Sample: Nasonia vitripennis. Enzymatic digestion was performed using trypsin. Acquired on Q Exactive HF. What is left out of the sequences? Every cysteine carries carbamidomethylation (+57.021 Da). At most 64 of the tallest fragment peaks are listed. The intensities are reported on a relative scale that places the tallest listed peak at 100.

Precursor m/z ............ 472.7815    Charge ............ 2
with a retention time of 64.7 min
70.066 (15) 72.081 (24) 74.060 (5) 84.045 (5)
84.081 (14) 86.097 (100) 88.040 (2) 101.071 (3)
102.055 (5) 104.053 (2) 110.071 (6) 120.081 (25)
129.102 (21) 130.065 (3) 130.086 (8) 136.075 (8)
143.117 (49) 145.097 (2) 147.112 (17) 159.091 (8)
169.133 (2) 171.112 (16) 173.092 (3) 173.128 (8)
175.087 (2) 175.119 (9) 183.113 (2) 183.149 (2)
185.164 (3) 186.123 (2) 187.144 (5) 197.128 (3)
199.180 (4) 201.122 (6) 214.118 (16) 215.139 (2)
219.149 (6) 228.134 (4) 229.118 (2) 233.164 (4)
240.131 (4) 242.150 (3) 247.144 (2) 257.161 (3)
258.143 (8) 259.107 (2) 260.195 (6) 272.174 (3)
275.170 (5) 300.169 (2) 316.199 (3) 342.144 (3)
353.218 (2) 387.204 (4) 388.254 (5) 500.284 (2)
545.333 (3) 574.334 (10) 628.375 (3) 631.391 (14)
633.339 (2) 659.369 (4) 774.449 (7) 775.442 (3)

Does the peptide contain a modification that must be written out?
Nope.

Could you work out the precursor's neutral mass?
943.548 Da, calculated as (m/z − 1.00728) × 2.

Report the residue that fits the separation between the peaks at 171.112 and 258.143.
Between the peaks lies a gap of 87.031, matching serine (S), for which the residue mass is 87.032.

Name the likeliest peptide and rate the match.
1) GLSIWLQK (confidence 99%)

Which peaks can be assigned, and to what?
[(84.045, "Imm-Q-NH3"), (84.081, "Imm-K-NH3"), (86.097, "Imm-L/I"), (101.071, "Imm-Q"), (129.102, "y1-H2O"), (130.086, "y1-NH3"), (143.117, "a2"), (147.112, "y1"), (159.091, "Imm-W"), (171.112, "b2"), (173.128, "LS-CO internal"), (183.113, "LS-H2O internal"), (201.122, "LS internal"), (240.131, "b3-H2O"), (242.150, "LQ internal"), (257.161, "y2-H2O"), (258.143, "b3"), (272.174, "IW-CO internal"), (275.170, "y2"), (300.169, "IW internal"), (353.218, "b4-H2O"), (387.204, "SIW internal"), (388.254, "y3"), (500.284, "LSIW internal"), (574.334, "y4"), (774.449, "y6")]

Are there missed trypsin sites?
There are none.

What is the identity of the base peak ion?
That's Imm-L/I at m/z 86.097, in other words the immonium ion of leucine or isoleucine.